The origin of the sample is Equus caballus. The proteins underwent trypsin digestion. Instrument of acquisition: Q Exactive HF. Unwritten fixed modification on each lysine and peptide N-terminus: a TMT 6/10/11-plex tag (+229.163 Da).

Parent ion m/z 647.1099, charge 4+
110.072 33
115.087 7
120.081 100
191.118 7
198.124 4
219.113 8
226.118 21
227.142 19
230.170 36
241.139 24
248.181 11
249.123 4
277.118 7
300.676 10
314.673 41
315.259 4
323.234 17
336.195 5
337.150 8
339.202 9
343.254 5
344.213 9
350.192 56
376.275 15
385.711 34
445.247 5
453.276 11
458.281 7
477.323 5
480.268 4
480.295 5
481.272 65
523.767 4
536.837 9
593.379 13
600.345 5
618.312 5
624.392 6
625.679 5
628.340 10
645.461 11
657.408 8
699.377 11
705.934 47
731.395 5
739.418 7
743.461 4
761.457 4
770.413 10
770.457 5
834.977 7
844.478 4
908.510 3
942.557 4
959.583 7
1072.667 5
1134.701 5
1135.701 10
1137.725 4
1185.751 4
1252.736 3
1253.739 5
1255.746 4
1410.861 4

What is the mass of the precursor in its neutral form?
Multiplying (m/z − 1.00728) by 4 gives a neutral mass of 2584.410 Da.

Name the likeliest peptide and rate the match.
{"GGHFAAFEEPQLLAQDIRK": "near certain, 99%"}

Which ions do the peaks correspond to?
110.072 imm H
120.081 imm F
191.118 int FA-CO
198.124 int PQ-CO
219.113 int FA
226.118 int PQ
230.170 cleaved tag
241.139 b3++
249.123 int FE-CO
277.118 int FE
314.673 b4++
323.234 y3++
339.202 int PQL
344.213 b2
350.192 b5++
376.275 y1
385.711 b6++
453.276 a3
480.295 y6++
481.272 b3
523.767 b8++
536.837 y7++
593.379 y8++
600.345 a4
628.340 b4
645.461 y3
657.408 y9++
699.377 b5
705.934 y10++
743.461 y4-NH3
761.457 y11-H2O++
770.413 b6
770.457 y11++
834.977 y12++
908.510 y13++
942.557 y6-NH3
959.583 y6
1072.667 y7
1185.751 y8
1410.861 y10
Probable second peptide in the scan: MQELLM[Oxidation]AHDFTK (3+), giving y2 477.323, b3 618.312, y3 624.392, b4 731.395, y4 739.418, b5 844.478